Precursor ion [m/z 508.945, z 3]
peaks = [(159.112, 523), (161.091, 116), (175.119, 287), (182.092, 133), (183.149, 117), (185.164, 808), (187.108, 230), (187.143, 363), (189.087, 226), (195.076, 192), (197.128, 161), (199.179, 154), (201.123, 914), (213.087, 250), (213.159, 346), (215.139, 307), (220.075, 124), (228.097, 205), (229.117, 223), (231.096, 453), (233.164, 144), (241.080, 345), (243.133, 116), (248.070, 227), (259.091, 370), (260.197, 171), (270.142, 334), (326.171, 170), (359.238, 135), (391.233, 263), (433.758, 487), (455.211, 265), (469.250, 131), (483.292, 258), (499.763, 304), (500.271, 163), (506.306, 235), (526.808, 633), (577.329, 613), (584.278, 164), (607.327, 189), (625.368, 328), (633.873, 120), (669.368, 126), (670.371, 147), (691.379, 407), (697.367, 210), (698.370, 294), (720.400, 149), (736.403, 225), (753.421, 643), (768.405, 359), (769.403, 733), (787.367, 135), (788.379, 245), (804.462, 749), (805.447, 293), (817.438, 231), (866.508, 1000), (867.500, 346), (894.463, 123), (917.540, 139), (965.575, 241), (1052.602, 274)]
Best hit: EEITSVLQDHLLK
P(correct): 99%
Elemental formula: C67H113N17O23
Monoisotopic mass: 1523.8195 Da
Explained intensity: 35%
Backbone bonds with an ion: 9 of 12
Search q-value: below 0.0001
Measured neutral mass: 1523.813 Da
Stretches of unproven order: D9-H10, L12-K13
Fragment matches: 187.143 [y3++], 231.096 [a2], 241.080 [b2-H2O], 259.091 [b2], 260.197 [y2], 433.758 [y7++], 455.211 [b4-H2O], 483.292 [y8++], 526.808 [y9++], 577.329 [y10++], 625.368 [y5], 633.873 [y11++], 736.403 [y6-NH3], 753.421 [y6], 866.508 [y7], 965.575 [y8], 1052.602 [y9]

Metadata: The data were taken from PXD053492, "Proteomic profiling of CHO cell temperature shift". Taxonomy: Cricetulus griseus. The sample: strain: CHO-K1 (monoclonal antibody producing); material: cells; medium: SFM-II; treatment: temperature shift to 31 °C. Proteins were digested with trypsin. Fragmentation by HCD; spectra measured on Orbitrap Eclipse.